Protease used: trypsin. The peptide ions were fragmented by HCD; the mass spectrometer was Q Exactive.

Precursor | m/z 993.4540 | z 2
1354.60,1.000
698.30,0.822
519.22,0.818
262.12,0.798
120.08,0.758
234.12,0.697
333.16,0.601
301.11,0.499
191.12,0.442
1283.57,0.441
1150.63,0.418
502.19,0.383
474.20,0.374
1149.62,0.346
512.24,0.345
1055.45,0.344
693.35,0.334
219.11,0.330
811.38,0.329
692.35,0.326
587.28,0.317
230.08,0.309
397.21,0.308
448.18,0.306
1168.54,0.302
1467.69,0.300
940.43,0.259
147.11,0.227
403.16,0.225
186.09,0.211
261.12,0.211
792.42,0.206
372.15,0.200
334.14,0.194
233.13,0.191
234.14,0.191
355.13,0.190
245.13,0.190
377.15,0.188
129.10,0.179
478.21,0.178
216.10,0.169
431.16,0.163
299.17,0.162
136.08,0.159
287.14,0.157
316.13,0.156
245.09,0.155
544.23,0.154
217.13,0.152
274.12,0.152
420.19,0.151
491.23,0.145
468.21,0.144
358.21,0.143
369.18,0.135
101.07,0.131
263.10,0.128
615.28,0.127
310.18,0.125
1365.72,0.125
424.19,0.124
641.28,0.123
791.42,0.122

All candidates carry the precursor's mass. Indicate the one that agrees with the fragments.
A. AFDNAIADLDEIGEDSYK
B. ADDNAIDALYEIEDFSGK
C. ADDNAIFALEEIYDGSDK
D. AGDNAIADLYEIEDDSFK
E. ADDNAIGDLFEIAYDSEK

Candidate A, AFDNAIADLDEIGEDSYK.

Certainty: 99%
Fragment matches:
- 120.08: immonium F
- 129.10: y1-H2O+
- 136.08: immonium Y
- 147.11: y1+
- 186.09: int(NA)
- 191.12: a2+
- 219.11: b2+
- 230.08: int(DN)
- 263.10: int(FD)
- 299.17: int(NAI)
- 301.11: int(DNA)
- 310.18: y2+
- 316.13: b3-H2O+
- 334.14: b3+
- 377.15: int(FDN)
- 397.21: y3+
- 420.19: a4+
- 431.16: b4-NH3+
- 448.18: b4+
- 491.23: a5+
- 502.19: b5-NH3+
- 512.24: y4+
- 519.22: b5+
- 615.28: b6-NH3+
- 641.28: y5+
- 698.30: y6+
- 811.38: y7+
- 940.43: y8+
- 1055.45: y9+
- 1168.54: y10+
- 1283.57: y11+
- 1354.60: y12+
- 1467.69: y13+